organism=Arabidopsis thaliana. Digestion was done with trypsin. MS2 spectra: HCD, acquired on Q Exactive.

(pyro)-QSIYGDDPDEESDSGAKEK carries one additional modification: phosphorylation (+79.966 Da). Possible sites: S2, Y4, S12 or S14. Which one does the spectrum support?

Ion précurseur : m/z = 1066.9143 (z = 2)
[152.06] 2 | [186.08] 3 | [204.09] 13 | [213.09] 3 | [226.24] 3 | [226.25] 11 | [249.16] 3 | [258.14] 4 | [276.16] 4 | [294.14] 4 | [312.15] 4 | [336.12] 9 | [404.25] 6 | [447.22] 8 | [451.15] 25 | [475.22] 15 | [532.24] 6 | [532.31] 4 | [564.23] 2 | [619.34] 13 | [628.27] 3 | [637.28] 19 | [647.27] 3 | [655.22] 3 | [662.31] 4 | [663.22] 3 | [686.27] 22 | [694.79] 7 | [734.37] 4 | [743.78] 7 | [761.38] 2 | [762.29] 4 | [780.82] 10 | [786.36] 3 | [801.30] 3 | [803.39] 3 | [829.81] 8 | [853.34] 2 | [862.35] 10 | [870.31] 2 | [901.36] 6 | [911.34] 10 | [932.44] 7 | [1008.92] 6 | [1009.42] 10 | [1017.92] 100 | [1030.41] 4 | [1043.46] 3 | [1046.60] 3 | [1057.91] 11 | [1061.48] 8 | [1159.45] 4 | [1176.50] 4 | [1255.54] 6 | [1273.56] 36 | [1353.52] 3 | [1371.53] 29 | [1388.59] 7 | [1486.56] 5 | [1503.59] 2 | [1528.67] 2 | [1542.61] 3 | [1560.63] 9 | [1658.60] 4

Answer: S12 ((pyro)-QSIYGDDPDEES(ph)DSGAKEK). Ion evidence (y6 at 619.34 and y7 at 734.37) fits S12, not S14. S12 fits b4 at 475.22, y12^2+ at 686.27 and y12 at 1371.53; the alternative, Y4, fails to. Placement on S12 fits b4 at 475.22, y12^2+ at 686.27 and y12 at 1371.53; placement on S2 does not.

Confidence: secure
Assigned peaks: internal DP 213.09 | y2-H2O 258.14 | y2 276.16 | b3-H2O 294.14 | b3 312.15 | internal YGD 336.12 | y3 404.25 | a4 447.22 | internal YGDD 451.15 | b4 475.22 | b5 532.24 | y5 532.31 | y6 619.34 | y12-H3PO4^2+ 637.28 | b6 647.27 | y12^2+ 686.27 | y13-H3PO4^2+ 694.79 | y7 734.37 | y13^2+ 743.78 | b7 762.29 | y15-H3PO4^2+ 780.82 | y14^2+ 801.30 | y8-H3PO4 803.39 | y15^2+ 829.81 | y16-H3PO4^2+ 862.35 | y8 901.36 | y16^2+ 911.34 | y9-H3PO4 932.44 | p-H3PO4^2+ 1017.92 | y9 1030.41 | p-H2O^2+ 1057.91 | y10-H3PO4 1061.48 | y10 1159.45 | y11-H3PO4 1176.50 | y12-H3PO4 1273.56 | y12-H2O 1353.52 | y12 1371.53 | y13-H3PO4 1388.59 | y13 1486.56 | y15-H3PO4 1560.63 | y15 1658.60